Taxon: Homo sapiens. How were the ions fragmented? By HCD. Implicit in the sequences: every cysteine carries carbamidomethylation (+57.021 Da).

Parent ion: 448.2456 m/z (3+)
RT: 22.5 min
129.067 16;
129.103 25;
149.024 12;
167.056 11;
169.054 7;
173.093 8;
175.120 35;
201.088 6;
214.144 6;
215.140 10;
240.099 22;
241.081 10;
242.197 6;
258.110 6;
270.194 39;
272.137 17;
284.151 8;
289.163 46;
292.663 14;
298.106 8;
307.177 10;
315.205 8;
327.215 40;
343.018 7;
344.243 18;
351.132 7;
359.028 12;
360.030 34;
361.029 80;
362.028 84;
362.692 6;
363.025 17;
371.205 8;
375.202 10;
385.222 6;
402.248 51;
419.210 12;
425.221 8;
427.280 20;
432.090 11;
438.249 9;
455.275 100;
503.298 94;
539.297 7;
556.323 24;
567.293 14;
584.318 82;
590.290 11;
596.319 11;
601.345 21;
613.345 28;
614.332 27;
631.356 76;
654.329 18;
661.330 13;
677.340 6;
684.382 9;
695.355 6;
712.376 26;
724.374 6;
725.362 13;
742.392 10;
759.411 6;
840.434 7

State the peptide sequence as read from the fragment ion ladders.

The precursor ion (m/z 448.2456, charge 3+) has a neutral mass of 1341.715 Da.

y series, C-terminal residue first, counted from water plus a proton (19.018):
y1 175.120: +156.102 = R
y2 289.163: +114.043 = N
y3 402.248: +113.085 = L/I
y4 503.298: +101.050 = T
y5 631.356: +128.058 = Q
y6 759.411: +128.055 = Q
Remaining mass between the last y ion and MH+: 583.31 = residues left unassigned

With a proton (1.007) as the starting point, the b ladder from the N-terminus reads:
b2 270.194: +269.187 = perhaps L/I + R (order unknown)
b3 327.215: +57.021 = G
b4 455.275: +128.060 = Q
b5 584.318: +129.043 = E
b6 712.376: +128.058 = Q
b7 840.434: +128.058 = Q

What the steps support is [269.187]GQEQQTLNR; they leave the rest open. Leu and Ile weigh the same, so both are written L.

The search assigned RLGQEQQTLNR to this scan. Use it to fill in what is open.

269.187 = RL (calculated 269.185)
Total: 1341.711 Da calculated, 1341.715 Da from the precursor.

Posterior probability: 99%
Interpreted peaks:
175.120 y1
215.140 int(TL)
240.099 int(QE-H2O)
242.197 a2
258.110 int(QE)
270.194 b2
272.137 y2-NH3
284.151 b5-NH3^2+
289.163 y2
292.663 b5^2+
307.177 y5-H2O^2+
327.215 b3
371.205 y6-H2O^2+
385.222 y3-NH3
402.248 y3
427.280 a4
438.249 b4-NH3
455.275 b4
503.298 y4
556.323 a5
567.293 b5-NH3
584.318 b5
613.345 y5-H2O
614.332 y5-NH3
631.356 y5
684.382 a6
695.355 b6-NH3
712.376 b6
742.392 y6-NH3
759.411 y6
840.434 b7